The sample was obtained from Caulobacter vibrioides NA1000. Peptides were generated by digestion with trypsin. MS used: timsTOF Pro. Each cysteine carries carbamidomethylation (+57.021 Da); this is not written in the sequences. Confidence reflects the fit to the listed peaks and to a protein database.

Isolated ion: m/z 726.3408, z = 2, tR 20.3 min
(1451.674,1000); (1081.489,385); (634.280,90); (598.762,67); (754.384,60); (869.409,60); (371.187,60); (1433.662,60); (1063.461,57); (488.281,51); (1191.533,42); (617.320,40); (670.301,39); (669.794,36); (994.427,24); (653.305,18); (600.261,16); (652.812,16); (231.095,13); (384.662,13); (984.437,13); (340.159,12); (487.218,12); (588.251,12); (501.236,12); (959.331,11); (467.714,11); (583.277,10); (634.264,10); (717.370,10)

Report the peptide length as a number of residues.
Length: 13 residues.

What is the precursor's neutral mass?
In daltons, 1450.667, from (m/z − 1.00728) × 2.

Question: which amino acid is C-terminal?
The residue is glutamate (E).

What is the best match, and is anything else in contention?
LAADPDDHEARLE
Estimated confidence: almost certain

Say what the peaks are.
y4 488.281
y5 617.320
y6 754.384
y7 869.409
y8 984.437
y9 1081.489
y10^2+ 598.762
y11^2+ 634.280
y12^2+ 669.794
b4 371.187
b6 583.277
b11 1191.533
b12^2+ 652.812
precursor 1451.674
y12^2+ 13C 670.301

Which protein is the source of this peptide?
Thioredoxin (CCNA_00109, A0A0H3C5Z7), residues 223 to 235.